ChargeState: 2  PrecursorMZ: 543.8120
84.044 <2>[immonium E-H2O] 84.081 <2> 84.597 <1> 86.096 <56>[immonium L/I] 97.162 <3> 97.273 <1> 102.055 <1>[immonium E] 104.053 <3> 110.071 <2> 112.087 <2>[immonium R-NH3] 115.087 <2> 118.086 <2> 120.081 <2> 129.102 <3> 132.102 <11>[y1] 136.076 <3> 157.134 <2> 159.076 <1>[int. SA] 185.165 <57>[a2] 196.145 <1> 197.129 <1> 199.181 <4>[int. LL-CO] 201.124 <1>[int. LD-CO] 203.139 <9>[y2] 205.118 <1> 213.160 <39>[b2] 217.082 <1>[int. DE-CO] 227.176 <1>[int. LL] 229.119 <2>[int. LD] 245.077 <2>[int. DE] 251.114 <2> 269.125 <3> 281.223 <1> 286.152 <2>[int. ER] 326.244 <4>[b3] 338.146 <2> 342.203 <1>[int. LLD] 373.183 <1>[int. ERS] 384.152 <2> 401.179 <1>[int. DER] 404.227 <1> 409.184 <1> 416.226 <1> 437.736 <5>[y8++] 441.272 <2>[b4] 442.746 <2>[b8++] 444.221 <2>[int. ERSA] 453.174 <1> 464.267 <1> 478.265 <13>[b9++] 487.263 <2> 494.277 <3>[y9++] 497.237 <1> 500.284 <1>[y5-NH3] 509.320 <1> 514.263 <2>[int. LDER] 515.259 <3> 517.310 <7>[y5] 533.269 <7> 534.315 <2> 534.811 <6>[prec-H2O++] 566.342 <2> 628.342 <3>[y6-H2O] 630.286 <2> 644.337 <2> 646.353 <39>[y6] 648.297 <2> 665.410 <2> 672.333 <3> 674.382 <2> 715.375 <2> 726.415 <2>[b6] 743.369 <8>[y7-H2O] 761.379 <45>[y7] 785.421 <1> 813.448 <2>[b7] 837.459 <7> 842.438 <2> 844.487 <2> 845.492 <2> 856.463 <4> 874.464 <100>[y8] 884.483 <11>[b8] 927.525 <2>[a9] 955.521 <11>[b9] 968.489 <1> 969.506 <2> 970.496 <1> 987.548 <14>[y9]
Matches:
- VLLDERSAAL	0.99
PTMs: none
Calculated mass: 1085.6081 Da
Error: +1.3 ppm
Intensity explained: 83%
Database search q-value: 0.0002
Protein: Dual specificity protein phosphatase 1 (DUSP1, P28562)
Residues: 84-93
Protein's organism: Homo sapiens
Observed mass: 1085.609 Da
Order not shown by the fragments: none
Further peaks fit a co-eluting peptide: RLPAAGVGDMV/2 at m/z 543.29, with 118.09: y1; 509.32: b5; 566.34: b6; 665.41: b7; 837.46: b9

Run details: The sample comes from Homo sapiens. Sample details: run type: fraction series; strain: SK-N-MC expressing HLA-A*02:01; material: cells; health: Ewing sarcoma; treatment: interferon gamma; dose: 100 IU/mL; time: 24 h; extract: HLA class I peptides (bb7.2 immunoprecipitation); fraction: 9. The peptides went into the measurement without being digested by a protease. Spectra from Orbitrap Fusion, fragmentation method HCD.